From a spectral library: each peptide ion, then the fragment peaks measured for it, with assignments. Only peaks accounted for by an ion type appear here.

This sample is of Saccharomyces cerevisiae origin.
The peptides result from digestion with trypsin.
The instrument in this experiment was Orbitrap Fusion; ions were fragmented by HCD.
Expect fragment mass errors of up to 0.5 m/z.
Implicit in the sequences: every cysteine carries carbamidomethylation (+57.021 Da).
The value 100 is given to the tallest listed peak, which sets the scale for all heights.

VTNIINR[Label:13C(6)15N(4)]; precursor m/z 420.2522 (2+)
167.05 (6) = y1-H2O+
173.01 (48) = a2+
183.10 (14) = b2-H2O+
185.10 (27) = y1+
201.08 (31) = b2+
281.16 (12) = y2-H2O+
297.12 (11) = b3-H2O+
299.13 (22) = y2+
315.12 (9) = b3+
394.25 (8) = y3-H2O+
412.20 (60) = y3+
413.14 (10) = y3+ isotope
525.29 (34) = y4+
526.28 (10) = y4+ isotope
622.39 (14) = y5-NH3+
623.31 (5) = y5-NH3+ isotope
639.34 (100) = y5+
640.32 (39) = y5+ isotope
722.41 (7) = y6-H2O+
723.37 (8) = y6-NH3+
724.28 (3) = y6-NH3+ isotope
740.43 (47) = y6+
741.41 (18) = y6+ isotope
Assignment confidence: very high